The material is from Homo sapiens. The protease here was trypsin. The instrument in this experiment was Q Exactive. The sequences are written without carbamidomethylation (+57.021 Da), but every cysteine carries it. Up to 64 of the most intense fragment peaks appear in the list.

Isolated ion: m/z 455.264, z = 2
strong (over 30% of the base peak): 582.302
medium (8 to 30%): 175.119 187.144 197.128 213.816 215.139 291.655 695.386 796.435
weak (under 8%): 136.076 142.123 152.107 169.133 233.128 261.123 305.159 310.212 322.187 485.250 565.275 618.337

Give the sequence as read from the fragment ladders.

The precursor ion at m/z 455.264 carries charge 2+, so its neutral mass is 908.513 Da.

For the y series, read from the C-terminus and start from water plus a proton (19.018):
y1 175.119: +156.101 = R
y2 322.187: +147.068 = F
y3 485.250: +163.063 = Y
y4 582.302: +97.052 = P
y5 695.386: +113.084 = L/I
y6 796.435: +101.049 = T
Beyond the last y ion, up to the whole peptide (MH+): 113.09 = L/I

matched_peptide = LTIPYFR; calculated_mass = 908.512 Da. Caveat: nothing in these steps tells L from I.

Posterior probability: 0.99
Ions assigned: 175.119 = y1, 322.187 = y2, 485.250 = y3, 582.302 = y4, 291.655 = y4++, 695.386 = y5, 796.435 = y6, 215.139 = b2, 305.159 = y2-NH3, 565.275 = y4-NH3, 197.128 = b2-H2O, 310.212 = b3-H2O, 187.144 = a2, 233.128 = int(PY-CO), 261.123 = int(PY), 136.076 = immonium Y